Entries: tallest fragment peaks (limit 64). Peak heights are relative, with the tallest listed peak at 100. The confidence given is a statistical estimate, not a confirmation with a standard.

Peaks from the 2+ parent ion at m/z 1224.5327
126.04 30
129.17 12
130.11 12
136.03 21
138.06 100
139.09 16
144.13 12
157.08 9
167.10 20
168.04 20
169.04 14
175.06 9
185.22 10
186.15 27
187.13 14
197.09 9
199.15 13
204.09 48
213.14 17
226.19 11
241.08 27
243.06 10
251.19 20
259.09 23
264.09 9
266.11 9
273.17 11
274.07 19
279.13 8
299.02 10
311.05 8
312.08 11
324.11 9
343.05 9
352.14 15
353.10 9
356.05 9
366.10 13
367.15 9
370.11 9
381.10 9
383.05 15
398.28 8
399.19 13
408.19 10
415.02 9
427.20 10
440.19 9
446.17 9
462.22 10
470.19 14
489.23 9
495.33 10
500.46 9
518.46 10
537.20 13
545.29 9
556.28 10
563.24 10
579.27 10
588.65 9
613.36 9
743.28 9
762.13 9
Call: unassigned
Measured neutral mass: 2447.051 Da

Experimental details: Sample origin: Mus musculus. Data were collected on Orbitrap Fusion Lumos. Fragment masses are of low resolution, good to about 0.5 m/z.